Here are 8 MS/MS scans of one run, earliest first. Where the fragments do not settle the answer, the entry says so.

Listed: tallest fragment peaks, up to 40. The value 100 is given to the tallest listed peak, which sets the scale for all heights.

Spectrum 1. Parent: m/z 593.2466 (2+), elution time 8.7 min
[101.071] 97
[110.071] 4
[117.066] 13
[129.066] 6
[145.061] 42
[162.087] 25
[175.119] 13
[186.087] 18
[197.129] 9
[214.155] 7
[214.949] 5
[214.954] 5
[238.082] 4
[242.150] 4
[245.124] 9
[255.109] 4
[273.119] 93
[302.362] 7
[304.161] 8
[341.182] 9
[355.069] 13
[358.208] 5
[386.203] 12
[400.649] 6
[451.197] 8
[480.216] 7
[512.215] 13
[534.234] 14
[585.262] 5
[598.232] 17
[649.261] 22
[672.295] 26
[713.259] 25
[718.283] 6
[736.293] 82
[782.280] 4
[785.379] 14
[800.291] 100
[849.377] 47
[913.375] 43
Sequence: SGQLSDM(ox)M(ox)ER
Confidence: very strong
Other possibilities: none close
Fragment annotation:
m/z 101.071: Q immonium
m/z 117.066: a2
m/z 145.061: b2
m/z 175.119: y1
m/z 186.087: internal GQ
m/z 214.155: internal QL-28
m/z 242.150: internal QL
m/z 245.124: a3
m/z 255.109: b3-18
m/z 273.119: b3
m/z 304.161: y2
m/z 358.208: a4
m/z 386.203: b4
m/z 400.649: y6^2
m/z 451.197: y3
m/z 512.215: y8-18^2
m/z 534.234: y4-64
m/z 598.232: y4
m/z 649.261: y5-64
m/z 713.259: y5
m/z 736.293: y6-64
m/z 782.280: y6-18
m/z 800.291: y6
m/z 849.377: y7-64
m/z 913.375: y7

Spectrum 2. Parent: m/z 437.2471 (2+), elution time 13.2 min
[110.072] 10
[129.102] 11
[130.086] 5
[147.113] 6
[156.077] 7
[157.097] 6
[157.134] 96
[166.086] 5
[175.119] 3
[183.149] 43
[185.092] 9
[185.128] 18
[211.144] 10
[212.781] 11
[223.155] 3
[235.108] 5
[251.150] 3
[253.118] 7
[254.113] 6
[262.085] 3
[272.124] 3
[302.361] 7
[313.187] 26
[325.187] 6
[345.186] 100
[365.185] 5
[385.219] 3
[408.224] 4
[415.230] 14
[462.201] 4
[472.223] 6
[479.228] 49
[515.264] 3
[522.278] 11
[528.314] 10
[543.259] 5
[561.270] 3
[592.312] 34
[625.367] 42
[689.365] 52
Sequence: no reliable match

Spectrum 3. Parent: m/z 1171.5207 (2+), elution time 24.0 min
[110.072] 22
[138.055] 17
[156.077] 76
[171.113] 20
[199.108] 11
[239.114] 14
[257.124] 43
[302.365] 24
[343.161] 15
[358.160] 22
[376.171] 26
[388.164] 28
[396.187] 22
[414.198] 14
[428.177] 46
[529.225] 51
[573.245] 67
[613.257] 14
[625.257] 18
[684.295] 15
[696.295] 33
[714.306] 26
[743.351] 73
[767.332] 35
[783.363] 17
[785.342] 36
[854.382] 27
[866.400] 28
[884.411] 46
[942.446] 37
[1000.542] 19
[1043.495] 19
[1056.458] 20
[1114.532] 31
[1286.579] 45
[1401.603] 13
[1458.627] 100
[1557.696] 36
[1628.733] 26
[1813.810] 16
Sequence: unassigned

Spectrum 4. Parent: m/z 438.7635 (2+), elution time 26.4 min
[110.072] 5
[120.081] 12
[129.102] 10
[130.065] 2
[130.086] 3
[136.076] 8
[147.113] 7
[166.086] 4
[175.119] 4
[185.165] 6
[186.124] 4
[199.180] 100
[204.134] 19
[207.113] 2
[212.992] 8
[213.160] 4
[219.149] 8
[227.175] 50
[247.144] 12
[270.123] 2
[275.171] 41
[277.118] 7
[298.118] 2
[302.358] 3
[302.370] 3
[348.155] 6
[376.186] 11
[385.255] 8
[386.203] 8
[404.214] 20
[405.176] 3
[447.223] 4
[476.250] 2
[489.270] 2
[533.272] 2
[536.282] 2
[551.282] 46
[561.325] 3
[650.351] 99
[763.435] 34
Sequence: ILVFEAGK
Confidence: very strong
Other possibilities: none close
Fragment annotation:
m/z 120.081: F immonium
m/z 129.102: y1-18
m/z 130.086: y1-17
m/z 147.113: y1
m/z 185.165: internal LV-28
m/z 186.124: y2-18
m/z 199.180: a2
m/z 204.134: y2
m/z 213.160: internal LV
m/z 219.149: internal VF-28
m/z 227.175: b2
m/z 247.144: internal VF
m/z 275.171: y3
m/z 277.118: internal FE
m/z 348.155: internal FEA
m/z 376.186: internal VFE
m/z 386.203: y4-18
m/z 404.214: y4
m/z 405.176: internal FEAG
m/z 447.223: internal VFEA
m/z 489.270: internal LVFE
m/z 533.272: y5-18
m/z 551.282: y5
m/z 650.351: y6
m/z 763.435: y7

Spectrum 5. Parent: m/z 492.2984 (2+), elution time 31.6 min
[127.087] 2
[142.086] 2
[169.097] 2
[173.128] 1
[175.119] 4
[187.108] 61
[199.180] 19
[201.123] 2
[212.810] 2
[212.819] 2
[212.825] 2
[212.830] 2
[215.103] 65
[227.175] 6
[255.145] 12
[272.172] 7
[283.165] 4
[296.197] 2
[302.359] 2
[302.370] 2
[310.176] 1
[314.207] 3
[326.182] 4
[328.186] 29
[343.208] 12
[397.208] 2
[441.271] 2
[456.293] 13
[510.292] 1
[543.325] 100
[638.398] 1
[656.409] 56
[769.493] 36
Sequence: DVLISIAPR
Confidence: very strong
Other possibilities: none close
Fragment annotation:
m/z 169.097: internal AP
m/z 173.128: internal IS-28
m/z 175.119: y1
m/z 187.108: a2
m/z 199.180: internal LI-28
m/z 201.123: internal IS
m/z 215.103: b2
m/z 227.175: internal LI
m/z 255.145: y2-17
m/z 272.172: y2
m/z 296.197: internal LIS-18
m/z 310.176: b3-18
m/z 314.207: internal LIS
m/z 326.182: y3-17
m/z 328.186: b3
m/z 343.208: y3
m/z 441.271: b4
m/z 456.293: y4
m/z 510.292: b5-18
m/z 543.325: y5
m/z 638.398: y6-18
m/z 656.409: y6
m/z 769.493: y7

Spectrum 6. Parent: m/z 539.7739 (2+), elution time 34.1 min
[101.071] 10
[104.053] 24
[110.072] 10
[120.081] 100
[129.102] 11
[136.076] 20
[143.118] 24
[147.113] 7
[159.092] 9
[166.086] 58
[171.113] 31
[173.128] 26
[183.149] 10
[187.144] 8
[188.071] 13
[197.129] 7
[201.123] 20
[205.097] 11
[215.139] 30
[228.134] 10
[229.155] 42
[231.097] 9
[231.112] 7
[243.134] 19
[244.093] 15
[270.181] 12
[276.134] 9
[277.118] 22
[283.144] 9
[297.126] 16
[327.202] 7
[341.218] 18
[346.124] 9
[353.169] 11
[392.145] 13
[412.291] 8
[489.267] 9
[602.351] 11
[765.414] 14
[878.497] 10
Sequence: none found

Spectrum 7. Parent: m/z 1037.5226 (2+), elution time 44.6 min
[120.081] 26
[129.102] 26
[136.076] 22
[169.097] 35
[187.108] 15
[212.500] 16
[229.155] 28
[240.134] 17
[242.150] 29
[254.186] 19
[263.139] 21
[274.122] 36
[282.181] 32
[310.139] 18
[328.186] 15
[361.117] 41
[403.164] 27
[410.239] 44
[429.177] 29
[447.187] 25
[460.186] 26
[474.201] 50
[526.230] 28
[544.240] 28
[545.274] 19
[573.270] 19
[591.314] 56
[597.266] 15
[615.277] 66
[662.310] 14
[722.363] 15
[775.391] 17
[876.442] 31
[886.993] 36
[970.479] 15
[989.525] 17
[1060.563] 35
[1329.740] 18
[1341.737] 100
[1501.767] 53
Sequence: no reliable match

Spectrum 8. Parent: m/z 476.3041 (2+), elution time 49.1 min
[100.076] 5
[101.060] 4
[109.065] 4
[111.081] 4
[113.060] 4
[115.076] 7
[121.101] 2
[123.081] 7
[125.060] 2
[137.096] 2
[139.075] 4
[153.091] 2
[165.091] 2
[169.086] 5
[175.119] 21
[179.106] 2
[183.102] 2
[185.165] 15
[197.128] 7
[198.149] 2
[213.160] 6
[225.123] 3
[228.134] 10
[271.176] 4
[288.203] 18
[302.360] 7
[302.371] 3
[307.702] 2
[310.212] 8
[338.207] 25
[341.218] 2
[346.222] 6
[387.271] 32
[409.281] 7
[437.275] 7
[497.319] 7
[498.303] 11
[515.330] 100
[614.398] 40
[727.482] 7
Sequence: (pyro)-QLLVQVLR
Confidence: very strong
Other possibilities: none close
Fragment annotation:
m/z 175.119: y1
m/z 185.165: internal LV-28
m/z 197.128: a2
m/z 213.160: internal LV
m/z 225.123: b2
m/z 228.134: internal VQ
m/z 271.176: y2-17
m/z 288.203: y2
m/z 307.702: y5^2
m/z 310.212: a3
m/z 338.207: b3
m/z 341.218: internal LVQ
m/z 387.271: y3
m/z 409.281: a4
m/z 437.275: b4
m/z 497.319: y4-18
m/z 498.303: y4-17
m/z 515.330: y4
m/z 614.398: y5
m/z 727.482: y6

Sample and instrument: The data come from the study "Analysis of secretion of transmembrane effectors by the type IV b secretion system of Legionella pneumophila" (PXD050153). The sample was taken from Legionella pneumophila. Proteins were digested with trypsin. Spectra were acquired by HCD fragmentation; the instrument was Q Exactive.